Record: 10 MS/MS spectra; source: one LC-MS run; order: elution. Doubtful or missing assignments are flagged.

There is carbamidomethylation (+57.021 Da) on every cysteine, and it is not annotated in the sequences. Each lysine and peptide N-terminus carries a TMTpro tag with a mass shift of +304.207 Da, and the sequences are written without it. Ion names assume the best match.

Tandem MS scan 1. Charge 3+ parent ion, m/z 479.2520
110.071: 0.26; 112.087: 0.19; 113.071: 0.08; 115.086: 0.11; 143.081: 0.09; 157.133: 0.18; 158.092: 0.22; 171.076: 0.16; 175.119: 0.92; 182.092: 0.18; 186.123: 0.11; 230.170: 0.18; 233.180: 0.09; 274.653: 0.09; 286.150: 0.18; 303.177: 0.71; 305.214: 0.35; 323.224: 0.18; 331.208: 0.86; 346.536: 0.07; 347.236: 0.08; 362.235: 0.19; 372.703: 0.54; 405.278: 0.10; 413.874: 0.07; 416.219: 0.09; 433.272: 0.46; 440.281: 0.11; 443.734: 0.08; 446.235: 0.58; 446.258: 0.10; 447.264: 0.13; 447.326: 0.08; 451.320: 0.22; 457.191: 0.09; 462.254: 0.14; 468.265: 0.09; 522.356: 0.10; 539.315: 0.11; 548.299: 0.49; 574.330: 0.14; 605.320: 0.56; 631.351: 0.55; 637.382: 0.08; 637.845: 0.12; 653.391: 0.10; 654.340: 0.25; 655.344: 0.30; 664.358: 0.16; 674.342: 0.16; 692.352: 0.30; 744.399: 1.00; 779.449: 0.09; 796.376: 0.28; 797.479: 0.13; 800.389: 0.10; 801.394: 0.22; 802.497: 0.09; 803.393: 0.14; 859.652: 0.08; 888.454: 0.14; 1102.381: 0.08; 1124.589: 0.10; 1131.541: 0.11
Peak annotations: -
Suggested sequence: unassigned
Measured neutral mass: 1434.734 Da

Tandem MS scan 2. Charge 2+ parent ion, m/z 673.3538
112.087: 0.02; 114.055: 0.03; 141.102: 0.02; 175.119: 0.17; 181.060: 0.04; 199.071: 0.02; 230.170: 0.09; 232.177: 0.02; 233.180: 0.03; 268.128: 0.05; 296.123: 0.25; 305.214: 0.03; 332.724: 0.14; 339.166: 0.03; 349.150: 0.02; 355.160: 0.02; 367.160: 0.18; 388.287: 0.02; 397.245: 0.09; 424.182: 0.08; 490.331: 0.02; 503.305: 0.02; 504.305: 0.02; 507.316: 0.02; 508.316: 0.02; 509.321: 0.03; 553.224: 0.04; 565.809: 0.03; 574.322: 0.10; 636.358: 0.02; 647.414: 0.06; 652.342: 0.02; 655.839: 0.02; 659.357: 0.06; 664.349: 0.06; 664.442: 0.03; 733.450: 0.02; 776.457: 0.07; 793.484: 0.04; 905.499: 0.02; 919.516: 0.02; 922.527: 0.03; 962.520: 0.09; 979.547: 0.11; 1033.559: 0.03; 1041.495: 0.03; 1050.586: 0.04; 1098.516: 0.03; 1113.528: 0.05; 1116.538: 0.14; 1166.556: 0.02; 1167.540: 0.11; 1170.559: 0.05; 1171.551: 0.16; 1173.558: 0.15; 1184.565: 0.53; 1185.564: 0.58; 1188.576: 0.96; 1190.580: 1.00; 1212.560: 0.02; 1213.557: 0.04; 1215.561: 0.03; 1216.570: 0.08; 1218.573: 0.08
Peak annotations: -
Suggested sequence: unassigned
Measured neutral mass: 1344.693 Da

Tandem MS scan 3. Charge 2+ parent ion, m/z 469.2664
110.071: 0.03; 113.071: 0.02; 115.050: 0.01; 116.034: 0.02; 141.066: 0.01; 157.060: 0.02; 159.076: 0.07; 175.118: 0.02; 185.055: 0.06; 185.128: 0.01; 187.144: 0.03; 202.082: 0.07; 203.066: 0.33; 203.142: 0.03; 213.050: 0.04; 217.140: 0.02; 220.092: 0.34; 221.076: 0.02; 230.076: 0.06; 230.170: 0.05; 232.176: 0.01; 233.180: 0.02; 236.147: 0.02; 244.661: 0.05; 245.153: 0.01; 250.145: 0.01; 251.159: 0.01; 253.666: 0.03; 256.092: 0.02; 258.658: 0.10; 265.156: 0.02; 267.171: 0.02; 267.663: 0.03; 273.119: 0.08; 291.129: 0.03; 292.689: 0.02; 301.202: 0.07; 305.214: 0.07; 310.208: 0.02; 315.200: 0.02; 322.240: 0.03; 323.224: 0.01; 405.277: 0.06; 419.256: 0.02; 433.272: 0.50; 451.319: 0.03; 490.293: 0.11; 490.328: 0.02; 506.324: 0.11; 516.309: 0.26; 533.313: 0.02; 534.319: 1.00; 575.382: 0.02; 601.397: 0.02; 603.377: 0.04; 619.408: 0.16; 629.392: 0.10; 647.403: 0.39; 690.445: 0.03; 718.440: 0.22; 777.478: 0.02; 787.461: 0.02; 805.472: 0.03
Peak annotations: -
Suggested sequence: no peptide assigned
Measured neutral mass: 936.518 Da

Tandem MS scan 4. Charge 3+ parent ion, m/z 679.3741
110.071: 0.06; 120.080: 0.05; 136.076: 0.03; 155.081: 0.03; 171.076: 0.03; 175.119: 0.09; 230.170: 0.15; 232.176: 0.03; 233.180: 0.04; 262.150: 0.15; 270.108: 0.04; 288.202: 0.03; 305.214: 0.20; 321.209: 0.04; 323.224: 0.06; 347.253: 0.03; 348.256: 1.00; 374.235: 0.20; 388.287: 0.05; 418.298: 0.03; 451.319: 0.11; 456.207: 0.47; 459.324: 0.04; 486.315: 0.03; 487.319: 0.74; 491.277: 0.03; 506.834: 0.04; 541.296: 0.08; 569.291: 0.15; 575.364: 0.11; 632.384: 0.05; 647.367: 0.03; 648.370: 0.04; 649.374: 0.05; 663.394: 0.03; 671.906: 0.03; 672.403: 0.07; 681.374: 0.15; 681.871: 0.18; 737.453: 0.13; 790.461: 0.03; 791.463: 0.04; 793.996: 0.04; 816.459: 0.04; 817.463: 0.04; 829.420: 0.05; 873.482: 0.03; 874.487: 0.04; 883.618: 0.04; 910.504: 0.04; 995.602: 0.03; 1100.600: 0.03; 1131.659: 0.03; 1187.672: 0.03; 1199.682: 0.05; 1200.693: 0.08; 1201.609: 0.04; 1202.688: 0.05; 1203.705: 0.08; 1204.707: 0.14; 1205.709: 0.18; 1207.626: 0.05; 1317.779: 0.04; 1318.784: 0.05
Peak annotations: -
Suggested sequence: no reliable match
Measured neutral mass: 2035.100 Da

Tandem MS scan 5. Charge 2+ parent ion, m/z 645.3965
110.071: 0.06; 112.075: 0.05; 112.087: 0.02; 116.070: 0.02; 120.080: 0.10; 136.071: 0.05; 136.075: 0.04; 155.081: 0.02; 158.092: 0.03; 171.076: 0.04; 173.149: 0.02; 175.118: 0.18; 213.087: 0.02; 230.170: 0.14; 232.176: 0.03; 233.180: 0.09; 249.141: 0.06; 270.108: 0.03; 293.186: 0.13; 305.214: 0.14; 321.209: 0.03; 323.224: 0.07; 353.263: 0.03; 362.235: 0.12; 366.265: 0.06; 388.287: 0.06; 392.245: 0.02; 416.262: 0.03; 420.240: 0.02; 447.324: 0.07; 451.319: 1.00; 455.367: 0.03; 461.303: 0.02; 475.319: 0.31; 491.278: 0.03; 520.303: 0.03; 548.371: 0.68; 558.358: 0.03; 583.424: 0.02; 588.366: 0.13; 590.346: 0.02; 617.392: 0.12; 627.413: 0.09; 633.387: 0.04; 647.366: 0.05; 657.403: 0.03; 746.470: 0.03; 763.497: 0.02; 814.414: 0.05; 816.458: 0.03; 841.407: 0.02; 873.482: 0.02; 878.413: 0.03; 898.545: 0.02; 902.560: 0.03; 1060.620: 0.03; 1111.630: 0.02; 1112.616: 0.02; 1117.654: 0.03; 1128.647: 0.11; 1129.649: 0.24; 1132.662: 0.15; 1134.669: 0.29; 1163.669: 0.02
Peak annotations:
* 175.118 = y1
* 416.262 = y3
* 657.403 = y5
* 898.545 = y7
* 392.245 = b1
* 520.303 = b2
* 633.387 = b3
* 746.470 = b4
* 158.092 = y1-NH3
* 112.087 = Imm-R-NH3
* 305.214 = intact tag
Suggested sequence: SQLLQQLR
Conf.: 40%
Competing matches: SQLIQQLR, 40%
Measured neutral mass: 1288.778 Da

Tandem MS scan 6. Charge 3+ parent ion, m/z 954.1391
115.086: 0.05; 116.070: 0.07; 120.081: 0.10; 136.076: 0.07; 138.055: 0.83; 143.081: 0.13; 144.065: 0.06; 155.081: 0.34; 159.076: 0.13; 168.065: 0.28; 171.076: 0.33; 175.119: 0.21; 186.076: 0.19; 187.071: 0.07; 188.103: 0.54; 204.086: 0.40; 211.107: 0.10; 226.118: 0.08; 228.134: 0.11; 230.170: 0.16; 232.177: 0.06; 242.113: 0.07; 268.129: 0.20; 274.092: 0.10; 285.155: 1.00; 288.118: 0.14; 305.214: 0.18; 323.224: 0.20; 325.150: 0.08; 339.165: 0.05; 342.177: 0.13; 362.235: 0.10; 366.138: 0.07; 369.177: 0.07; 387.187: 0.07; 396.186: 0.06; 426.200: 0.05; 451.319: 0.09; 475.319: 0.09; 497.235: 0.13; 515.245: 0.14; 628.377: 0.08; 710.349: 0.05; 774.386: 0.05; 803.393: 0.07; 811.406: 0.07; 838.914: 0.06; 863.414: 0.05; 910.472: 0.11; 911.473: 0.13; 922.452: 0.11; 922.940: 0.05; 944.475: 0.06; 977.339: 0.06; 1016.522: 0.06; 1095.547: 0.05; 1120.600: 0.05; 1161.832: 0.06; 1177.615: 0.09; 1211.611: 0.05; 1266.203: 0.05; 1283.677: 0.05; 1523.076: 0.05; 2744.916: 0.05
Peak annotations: -
Suggested sequence: no confident match
Measured neutral mass: 2859.395 Da

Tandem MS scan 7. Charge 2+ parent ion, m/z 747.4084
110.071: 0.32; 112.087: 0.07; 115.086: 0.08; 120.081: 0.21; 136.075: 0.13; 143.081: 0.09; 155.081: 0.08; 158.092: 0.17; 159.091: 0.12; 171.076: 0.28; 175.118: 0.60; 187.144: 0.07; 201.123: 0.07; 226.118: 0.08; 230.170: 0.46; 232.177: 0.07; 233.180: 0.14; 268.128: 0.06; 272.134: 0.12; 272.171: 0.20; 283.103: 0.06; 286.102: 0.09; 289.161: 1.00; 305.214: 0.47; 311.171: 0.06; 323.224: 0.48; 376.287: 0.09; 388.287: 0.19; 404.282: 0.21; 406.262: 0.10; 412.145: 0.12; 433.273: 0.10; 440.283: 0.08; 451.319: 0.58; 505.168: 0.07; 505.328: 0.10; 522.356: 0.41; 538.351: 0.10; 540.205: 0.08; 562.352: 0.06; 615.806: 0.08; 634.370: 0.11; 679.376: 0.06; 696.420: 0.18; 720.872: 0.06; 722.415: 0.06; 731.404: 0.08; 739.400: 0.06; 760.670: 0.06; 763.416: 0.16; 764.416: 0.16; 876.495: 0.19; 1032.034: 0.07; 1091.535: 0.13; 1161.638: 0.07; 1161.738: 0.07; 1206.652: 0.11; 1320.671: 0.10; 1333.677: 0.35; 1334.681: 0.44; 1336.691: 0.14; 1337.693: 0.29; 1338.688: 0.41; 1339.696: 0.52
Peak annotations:
* 175.118 = y1
* 289.161 = y2
* 731.404 = y6
* 404.282 = b1
* 505.328 = b2
* 634.370 = b3
* 763.416 = b4
* 876.495 = b5
* 158.092 = y1-NH3
* 272.134 = y2-NH3
* 376.287 = a1
* 112.087 = Imm-R-NH3
* 305.214 = intact tag
Suggested sequence: VTEELLTDNR
Conf.: 90%
From protein: Signal recognition particle subunit SRP68 (SRP68, Q9UHB9)
Measured neutral mass: 1492.802 Da

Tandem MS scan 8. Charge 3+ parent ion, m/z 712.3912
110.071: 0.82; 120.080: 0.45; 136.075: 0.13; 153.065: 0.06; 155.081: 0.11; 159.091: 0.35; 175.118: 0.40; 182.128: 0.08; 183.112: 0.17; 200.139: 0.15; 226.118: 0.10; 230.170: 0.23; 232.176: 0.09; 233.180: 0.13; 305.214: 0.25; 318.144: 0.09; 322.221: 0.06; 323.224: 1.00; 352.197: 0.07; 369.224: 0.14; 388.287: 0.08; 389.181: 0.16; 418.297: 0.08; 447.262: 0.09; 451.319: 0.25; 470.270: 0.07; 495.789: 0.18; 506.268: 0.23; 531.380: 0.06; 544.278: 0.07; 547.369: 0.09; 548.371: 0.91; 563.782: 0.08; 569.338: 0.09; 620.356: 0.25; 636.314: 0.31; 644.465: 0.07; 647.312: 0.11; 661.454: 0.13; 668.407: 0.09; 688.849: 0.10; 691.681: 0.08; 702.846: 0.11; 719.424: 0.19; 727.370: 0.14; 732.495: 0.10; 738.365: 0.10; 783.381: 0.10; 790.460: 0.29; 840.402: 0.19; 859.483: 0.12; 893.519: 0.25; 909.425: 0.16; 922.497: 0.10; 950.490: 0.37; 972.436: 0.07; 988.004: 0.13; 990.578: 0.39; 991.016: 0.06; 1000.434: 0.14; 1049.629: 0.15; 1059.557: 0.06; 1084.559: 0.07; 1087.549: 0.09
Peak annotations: -
Suggested sequence: no peptide assigned
Measured neutral mass: 2134.152 Da
A peptide near this m/z would explain some peaks: SDEFGCM[Oxidation]PPQVVTPPR (3+, m/z 713.02): y1 175.118, y3 369.224, y4 470.270, y5 569.338, b3 636.314, y6 668.407, b4 783.381, b5 840.402, y8 893.519, y9 990.578, b6 1000.434

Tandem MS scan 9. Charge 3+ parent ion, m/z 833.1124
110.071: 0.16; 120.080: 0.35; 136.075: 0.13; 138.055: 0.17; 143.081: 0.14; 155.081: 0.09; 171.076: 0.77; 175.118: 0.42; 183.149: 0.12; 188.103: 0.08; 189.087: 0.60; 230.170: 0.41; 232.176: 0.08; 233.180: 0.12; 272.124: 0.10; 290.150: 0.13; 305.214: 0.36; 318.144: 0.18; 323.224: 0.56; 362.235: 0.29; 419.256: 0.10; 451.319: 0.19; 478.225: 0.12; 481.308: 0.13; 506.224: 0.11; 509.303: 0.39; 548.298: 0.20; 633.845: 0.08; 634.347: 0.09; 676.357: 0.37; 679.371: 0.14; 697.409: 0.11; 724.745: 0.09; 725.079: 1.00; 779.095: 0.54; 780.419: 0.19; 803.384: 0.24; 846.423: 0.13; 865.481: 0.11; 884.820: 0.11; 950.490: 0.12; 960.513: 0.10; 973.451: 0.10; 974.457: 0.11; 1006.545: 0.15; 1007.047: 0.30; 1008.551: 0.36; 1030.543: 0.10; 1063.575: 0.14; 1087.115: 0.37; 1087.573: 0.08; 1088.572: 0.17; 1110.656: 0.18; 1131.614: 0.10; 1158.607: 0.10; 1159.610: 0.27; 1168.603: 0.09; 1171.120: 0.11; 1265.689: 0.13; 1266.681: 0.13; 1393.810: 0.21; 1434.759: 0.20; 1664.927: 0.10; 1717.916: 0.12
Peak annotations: -
Suggested sequence: unassigned
Measured neutral mass: 2496.315 Da

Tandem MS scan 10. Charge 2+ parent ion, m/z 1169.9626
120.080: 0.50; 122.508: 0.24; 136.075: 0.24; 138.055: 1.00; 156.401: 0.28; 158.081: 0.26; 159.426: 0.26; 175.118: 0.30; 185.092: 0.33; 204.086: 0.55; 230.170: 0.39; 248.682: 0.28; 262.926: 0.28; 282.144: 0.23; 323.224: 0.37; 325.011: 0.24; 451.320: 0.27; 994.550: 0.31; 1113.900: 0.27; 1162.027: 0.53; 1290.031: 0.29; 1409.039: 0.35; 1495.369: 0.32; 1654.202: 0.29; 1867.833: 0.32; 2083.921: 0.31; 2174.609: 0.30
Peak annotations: -
Suggested sequence: no peptide assigned
Measured neutral mass: 2337.911 Da

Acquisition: This one is from Homo sapiens. Digested with trypsin. Spectra from Orbitrap Exploris 480, fragmentation method HCD.